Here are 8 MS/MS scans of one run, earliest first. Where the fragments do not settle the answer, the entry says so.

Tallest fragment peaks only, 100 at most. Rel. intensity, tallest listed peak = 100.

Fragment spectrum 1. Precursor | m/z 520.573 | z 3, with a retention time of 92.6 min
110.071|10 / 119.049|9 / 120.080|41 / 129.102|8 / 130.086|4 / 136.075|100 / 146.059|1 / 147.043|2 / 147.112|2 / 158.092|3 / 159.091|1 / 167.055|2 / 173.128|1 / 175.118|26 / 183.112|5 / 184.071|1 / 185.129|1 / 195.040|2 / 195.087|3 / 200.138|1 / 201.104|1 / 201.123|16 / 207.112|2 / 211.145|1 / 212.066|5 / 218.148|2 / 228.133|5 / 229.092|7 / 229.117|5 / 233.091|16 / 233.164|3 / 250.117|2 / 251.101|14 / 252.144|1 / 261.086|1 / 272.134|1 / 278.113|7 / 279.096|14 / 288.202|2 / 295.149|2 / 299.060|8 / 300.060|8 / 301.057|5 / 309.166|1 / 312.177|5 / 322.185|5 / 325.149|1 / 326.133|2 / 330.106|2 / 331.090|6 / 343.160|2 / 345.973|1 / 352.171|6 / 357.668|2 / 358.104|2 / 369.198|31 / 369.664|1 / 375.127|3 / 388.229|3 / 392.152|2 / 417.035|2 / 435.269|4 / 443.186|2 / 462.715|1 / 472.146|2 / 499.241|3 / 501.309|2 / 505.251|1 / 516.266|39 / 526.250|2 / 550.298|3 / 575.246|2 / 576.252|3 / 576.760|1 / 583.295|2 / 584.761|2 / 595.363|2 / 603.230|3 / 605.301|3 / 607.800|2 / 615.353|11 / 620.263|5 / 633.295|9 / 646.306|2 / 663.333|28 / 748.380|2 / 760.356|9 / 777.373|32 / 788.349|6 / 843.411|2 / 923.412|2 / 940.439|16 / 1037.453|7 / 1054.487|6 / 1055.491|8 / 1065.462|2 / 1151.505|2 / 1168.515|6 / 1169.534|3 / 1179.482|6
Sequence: YDINNYNFFGHR (near certain, 99%)
PTMs: none | Calculated monoisotopic mass: 1558.6953 Da | Bonds covered: 10 of 11
Fragment annotation:
110.071: immonium H
120.080: immonium F
136.075: immonium Y
158.092: y1-NH3+
175.118: y1+
195.087: GH internal
200.138: IN-CO internal
201.123: DI-CO internal
228.133: IN internal
229.092: NN internal
229.117: DI internal
250.117: NY-CO internal
251.101: a2+
261.086: b2-H2O+
278.113: NY internal
279.096: b2+
295.149: y2-NH3+
312.177: y2+
343.160: DIN internal
352.171: y3-NH3+
369.198: y3+
392.152: NNY internal
499.241: y4-NH3+
516.266: y4+
576.252: y9-NH3++
584.761: y9++
620.263: b5+
646.306: y5-NH3+
663.333: y5+
760.356: y6-NH3+
777.373: y6+
923.412: y7-NH3+
940.439: y7+
1037.453: y8-NH3+
1054.487: y8+
1055.491: y8+ isotope
1151.505: y9-NH3+
1168.515: y9+

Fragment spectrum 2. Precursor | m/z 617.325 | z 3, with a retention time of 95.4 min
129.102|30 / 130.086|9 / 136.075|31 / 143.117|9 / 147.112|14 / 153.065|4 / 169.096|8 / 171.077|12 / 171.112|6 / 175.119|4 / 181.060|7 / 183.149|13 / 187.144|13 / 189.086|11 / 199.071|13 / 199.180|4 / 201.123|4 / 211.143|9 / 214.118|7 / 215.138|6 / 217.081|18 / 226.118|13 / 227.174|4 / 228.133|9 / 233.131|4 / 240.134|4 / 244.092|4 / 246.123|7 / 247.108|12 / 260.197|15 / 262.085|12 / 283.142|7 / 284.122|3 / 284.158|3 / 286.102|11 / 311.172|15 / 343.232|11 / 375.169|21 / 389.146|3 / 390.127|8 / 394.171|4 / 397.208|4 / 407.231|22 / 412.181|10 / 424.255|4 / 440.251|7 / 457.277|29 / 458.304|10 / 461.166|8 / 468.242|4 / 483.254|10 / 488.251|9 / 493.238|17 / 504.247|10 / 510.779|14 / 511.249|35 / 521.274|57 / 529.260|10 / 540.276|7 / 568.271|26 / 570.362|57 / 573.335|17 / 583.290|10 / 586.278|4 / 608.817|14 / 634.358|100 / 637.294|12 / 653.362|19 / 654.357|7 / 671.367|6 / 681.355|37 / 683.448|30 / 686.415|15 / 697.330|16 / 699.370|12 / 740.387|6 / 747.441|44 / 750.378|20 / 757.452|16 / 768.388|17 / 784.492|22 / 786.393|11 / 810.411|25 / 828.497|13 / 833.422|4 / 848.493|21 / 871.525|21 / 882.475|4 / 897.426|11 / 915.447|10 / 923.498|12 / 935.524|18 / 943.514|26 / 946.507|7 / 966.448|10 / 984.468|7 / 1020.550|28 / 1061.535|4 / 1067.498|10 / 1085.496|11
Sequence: EGDKVGLSESTLLNM(ox)LK (near certain, 99%)
PTMs: oxidation on M15 | Calculated monoisotopic mass: 1848.9503 Da | Bonds covered: 12 of 16
Fragment annotation:
129.102: y1-H2O+
130.086: y1-NH3+
147.112: y1+
260.197: y2+
343.232: y3-CH4SO+
375.169: LNM(ox) internal
407.231: y3+
412.181: b4-H2O+
457.277: y4-CH4SO+
488.251: LLNM(ox) internal
504.247: y4-NH3+
511.249: b5-H2O+
521.274: y4+
529.260: b5+
568.271: b6-H2O+
570.362: y5-CH4SO+
586.278: b6+
634.358: y5+
671.367: a7+
681.355: b7-H2O+
683.448: y6-CH4SO+
699.370: b7+
747.441: y6+
768.388: b8-H2O+
784.492: y7-CH4SO+
786.393: b8+
848.493: y7+
871.525: y8-CH4SO+
897.426: b9-H2O+
915.447: b9+
935.524: y8+
984.468: b10-H2O+
1085.496: b11-H2O+

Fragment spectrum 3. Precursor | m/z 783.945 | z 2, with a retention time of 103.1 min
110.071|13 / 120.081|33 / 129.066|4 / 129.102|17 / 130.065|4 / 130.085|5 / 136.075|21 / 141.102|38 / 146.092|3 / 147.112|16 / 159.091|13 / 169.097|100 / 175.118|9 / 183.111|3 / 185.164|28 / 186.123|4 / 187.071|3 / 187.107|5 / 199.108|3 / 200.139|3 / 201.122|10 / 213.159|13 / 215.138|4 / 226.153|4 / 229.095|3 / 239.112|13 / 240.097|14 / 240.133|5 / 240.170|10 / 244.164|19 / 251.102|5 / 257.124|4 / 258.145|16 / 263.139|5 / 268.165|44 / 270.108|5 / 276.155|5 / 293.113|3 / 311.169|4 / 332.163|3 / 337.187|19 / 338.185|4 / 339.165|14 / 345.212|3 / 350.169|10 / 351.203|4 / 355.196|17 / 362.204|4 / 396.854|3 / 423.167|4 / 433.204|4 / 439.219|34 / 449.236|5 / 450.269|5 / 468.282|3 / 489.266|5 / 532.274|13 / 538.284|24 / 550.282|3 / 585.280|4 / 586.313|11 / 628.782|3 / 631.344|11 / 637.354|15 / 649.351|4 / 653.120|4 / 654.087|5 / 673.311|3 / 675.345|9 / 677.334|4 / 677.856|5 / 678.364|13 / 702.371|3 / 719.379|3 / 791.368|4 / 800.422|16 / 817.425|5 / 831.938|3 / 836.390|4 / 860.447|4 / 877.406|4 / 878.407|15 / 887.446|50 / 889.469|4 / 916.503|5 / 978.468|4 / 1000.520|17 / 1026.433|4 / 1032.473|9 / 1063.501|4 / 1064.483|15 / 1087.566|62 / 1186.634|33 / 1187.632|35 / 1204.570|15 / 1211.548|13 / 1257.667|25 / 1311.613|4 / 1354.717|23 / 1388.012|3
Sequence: VLPAVSISYVVYEK (near certain, 99%)
PTMs: none | Calculated monoisotopic mass: 1565.8705 Da | Bonds covered: 12 of 13
Fragment annotation:
129.102: y1-H2O+
130.085: y1-NH3+
136.075: immonium Y
147.112: y1+
185.164: a2+
213.159: b2+
258.145: y2-H2O+
268.165: PAV internal
276.155: y2+
350.169: SYV internal
355.196: PAVS internal
362.204: YVV internal
439.219: y3+
449.236: SYVV internal
468.282: PAVSI internal
538.284: y4+
637.354: y5+
677.856: y12++
800.422: y6+
887.446: y7+
1000.520: y8+
1087.566: y9+
1186.634: y10+
1187.632: y10+ isotope
1257.667: y11+
1354.717: y12+

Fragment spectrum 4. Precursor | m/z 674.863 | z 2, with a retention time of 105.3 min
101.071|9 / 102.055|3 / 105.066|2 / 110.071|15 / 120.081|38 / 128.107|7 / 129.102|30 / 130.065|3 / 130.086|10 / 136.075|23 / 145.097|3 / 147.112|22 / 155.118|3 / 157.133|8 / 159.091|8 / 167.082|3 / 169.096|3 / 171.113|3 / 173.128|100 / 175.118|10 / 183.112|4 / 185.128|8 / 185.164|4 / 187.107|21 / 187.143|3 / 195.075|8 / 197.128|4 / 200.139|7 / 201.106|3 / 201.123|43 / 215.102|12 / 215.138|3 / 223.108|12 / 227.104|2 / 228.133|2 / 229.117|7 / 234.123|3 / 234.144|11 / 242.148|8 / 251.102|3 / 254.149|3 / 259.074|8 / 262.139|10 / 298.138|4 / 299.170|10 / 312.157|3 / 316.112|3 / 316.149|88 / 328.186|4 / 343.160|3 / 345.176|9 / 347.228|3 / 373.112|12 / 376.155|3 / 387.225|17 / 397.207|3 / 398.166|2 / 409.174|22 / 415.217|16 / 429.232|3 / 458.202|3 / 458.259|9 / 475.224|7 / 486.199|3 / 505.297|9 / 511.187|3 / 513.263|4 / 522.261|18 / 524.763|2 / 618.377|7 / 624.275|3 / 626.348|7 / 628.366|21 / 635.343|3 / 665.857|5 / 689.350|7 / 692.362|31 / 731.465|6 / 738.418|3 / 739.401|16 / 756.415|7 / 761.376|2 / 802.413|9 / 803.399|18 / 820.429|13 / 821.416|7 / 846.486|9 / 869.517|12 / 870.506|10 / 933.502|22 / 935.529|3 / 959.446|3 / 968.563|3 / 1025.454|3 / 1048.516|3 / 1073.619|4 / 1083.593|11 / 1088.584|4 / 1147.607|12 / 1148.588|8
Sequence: QM(ox)NIDLLSALSK (very likely, 90%)
PTMs: oxidation on M2 | Calculated monoisotopic mass: 1347.7068 Da | Bonds covered: 8 of 11
Fragment annotation:
101.071: a1+
129.102: y1-H2O+
130.086: y1-NH3+
147.112: y1+
234.144: y2+
259.074: b2-NH3+
347.228: y3+
373.112: b3-NH3+
486.199: b4-NH3+
505.297: y5+
618.377: y6+
665.857: parent-H2O++
731.465: y7+
846.486: y8+
1073.619: y10+

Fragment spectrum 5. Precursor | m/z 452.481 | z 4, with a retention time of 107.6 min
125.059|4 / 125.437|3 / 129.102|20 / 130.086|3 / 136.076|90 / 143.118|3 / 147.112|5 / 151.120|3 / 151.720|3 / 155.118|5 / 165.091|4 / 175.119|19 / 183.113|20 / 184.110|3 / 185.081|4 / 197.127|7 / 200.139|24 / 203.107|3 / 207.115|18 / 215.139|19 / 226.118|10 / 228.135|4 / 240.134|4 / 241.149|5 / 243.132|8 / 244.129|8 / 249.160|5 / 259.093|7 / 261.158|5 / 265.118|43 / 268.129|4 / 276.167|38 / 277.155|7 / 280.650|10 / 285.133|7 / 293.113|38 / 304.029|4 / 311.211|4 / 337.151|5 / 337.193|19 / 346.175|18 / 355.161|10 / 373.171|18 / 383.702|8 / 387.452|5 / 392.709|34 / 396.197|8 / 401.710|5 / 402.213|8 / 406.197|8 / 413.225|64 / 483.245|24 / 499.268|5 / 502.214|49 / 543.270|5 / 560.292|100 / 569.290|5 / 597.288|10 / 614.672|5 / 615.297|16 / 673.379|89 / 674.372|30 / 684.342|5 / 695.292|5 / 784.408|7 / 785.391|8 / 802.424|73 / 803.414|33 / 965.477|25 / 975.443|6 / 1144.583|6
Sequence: DKEELNLYELFHTR (near certain, 99%)
PTMs: none | Calculated monoisotopic mass: 1805.8948 Da | Bonds covered: 11 of 13
Fragment annotation:
136.076: immonium Y
175.119: y1+
200.139: LN-CO internal
207.115: y3++
215.139: EL-CO internal
226.118: b2-H2O+
228.135: LN internal
243.132: EL internal
244.129: b2+
249.160: LY-CO internal
259.093: EE internal
261.158: LF internal
265.118: YE-CO internal
276.167: y2+
277.155: LY internal
280.650: y4++
285.133: FH internal
293.113: YE internal
337.193: y5++
355.161: b3-H2O+
373.171: b3+
392.709: y6-H2O++
396.197: y3-NH3+
401.710: y6++
406.197: LYE internal
413.225: y3+
483.245: y7++
499.268: LFHT internal
502.214: b4+
543.270: y4-NH3+
560.292: y4+
597.288: b5-H2O+
615.297: b5+
673.379: y5+
784.408: y6-H2O+
785.391: y6-NH3+
802.424: y6+
965.477: y7+

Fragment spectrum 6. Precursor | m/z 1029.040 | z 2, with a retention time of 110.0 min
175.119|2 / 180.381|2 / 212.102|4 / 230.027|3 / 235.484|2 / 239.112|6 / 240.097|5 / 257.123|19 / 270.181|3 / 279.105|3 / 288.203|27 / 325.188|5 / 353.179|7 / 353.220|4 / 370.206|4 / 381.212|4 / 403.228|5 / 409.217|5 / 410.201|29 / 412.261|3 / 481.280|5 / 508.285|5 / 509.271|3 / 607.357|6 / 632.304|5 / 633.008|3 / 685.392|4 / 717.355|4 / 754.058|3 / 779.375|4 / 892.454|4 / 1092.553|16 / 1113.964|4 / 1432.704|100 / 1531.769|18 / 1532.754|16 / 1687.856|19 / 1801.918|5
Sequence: QQIGVVPQDTVLFNDDIR (near certain, 99%)
PTMs: none | Calculated monoisotopic mass: 2056.0589 Da | Bonds covered: 11 of 17
Fragment annotation:
175.119: y1+
239.112: b2-H2O+
240.097: b2-NH3+
257.123: b2+
270.181: IGV internal
288.203: y2+
325.188: VPQ internal
353.179: b3-NH3+
353.220: GVVP internal
370.206: b3+
403.228: y3+
409.217: b4-H2O+
410.201: b4-NH3+
508.285: b5-H2O+
509.271: b5-NH3+
607.357: b6-H2O+
632.304: y5+
779.375: y6+
892.454: y7+
1092.553: y9+
1432.704: y12+
1531.769: y13+
1687.856: y15+

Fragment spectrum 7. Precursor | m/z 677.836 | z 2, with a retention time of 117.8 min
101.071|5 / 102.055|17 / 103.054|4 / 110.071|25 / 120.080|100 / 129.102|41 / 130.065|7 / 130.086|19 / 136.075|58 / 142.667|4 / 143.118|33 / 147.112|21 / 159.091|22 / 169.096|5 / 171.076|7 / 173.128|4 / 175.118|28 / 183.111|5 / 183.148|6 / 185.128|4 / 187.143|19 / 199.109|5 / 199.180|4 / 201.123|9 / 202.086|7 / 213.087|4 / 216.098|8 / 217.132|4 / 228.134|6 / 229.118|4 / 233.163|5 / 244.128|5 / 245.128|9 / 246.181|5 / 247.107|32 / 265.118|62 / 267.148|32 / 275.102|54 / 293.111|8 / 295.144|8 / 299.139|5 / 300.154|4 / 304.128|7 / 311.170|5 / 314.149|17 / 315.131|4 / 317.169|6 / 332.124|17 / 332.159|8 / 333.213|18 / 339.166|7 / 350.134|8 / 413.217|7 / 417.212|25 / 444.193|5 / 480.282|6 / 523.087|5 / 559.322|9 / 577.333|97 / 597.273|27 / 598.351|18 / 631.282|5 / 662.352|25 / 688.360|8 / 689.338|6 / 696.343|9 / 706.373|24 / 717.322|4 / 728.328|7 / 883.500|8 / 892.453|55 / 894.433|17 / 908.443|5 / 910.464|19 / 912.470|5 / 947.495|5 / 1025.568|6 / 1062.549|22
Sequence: EYGIWEPFSVK (near certain, 99%)
PTMs: none | Calculated monoisotopic mass: 1353.6605 Da | Bonds covered: 9 of 10
Fragment annotation:
102.055: a1+
120.080: immonium F
129.102: y1-H2O+
130.086: y1-NH3+
136.075: immonium Y
147.112: y1+
159.091: immonium W
217.132: PF-CO internal
245.128: PF internal
246.181: y2+
265.118: a2+
275.102: b2-H2O+
293.111: b2+
314.149: PFS-H2O internal
332.124: b3-H2O+
332.159: PFS internal
333.213: y3+
350.134: b3+
480.282: y4+
559.322: y5-H2O+
577.333: y5+
631.282: b5-H2O+
688.360: y6-H2O+
706.373: y6+
892.453: y7+
1062.549: y9+

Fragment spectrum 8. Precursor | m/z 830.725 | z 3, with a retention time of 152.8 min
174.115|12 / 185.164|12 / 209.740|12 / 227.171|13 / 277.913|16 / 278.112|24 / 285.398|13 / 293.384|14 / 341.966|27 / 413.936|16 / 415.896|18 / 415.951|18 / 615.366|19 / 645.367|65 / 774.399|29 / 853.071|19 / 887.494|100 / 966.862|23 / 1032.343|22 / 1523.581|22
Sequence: YNITC(cam)FDAEFDQVLESIVGNR (toss-up, 60%); else another sequence or form (toss-up, 40%)
Fragment annotation:
278.112: b2+
645.367: y6+
774.399: y7+
887.494: y8+

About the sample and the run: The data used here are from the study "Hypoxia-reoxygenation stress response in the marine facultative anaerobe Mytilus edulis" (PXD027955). The sample comes from Mytilus edulis. For digestion, trypsin was used. The peptides were measured on Q Exactive.